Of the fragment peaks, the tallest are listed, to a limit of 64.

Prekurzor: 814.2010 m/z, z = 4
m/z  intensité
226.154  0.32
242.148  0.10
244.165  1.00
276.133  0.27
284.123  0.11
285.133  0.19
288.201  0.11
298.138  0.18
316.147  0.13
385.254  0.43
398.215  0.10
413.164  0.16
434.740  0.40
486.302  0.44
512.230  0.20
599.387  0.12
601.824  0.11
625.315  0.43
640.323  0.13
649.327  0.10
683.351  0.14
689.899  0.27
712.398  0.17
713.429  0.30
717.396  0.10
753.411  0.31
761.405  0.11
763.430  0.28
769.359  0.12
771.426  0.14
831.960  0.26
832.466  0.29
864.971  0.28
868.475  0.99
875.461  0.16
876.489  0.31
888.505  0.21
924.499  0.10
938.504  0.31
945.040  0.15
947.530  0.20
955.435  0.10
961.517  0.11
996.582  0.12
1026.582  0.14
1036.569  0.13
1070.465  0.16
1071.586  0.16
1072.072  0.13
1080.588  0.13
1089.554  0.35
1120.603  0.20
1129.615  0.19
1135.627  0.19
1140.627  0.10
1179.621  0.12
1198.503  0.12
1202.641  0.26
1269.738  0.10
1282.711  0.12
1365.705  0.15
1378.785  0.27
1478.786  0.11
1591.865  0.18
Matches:
- KNLQLDYVDLYLIHFPVSVKPGEEVIPK (99%)
Modified residues: none | Chemical formula: C154H241N35O42 | Monoisotopic mass: 3252.7798 Da | Error: -1.5 ppm | Share of listed intensity explained: 65% | Neutral mass: 3252.775 Da | Order not shown by the fragments: K1-D6, P16-V17, S18-V19, G22-I26, P27-K28
Fragment matches: 244.165 (y2), 771.426 (y7), 868.475 (y8), 434.740 (y8^2+), 996.582 (y9), 1378.785 (y13), 689.899 (y13^2+), 763.430 (y14^2+), 831.960 (y15^2+), 888.505 (y16^2+), 945.040 (y17^2+), 1026.582 (y18^2+), 1140.627 (y20^2+), 712.398 (b6), 875.461 (b7), 1089.554 (b9), 1202.641 (b10), 601.824 (b10^2+), 1365.705 (b11), 683.351 (b11^2+), 1478.786 (b12), 1591.865 (b13), 864.971 (b14^2+), 938.504 (b15^2+), 1036.569 (b17^2+), 1129.615 (b19^2+), 753.411 (b19^3+), 226.154 (y2-H2O), 1120.603 (b19-H2O^2+), 242.148 (int. LQ), 284.123 (int. PGE), 285.133 (int. HF), 398.215 (int. IHF), 413.164 (int. PGEE), 625.315 (int. PGEEVI), 832.466 (y15^2+ M+1)

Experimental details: Source species: Homo sapiens. Sample conditions: material: glioblastoma cell line cells. MS/MS fragmentation: HCD.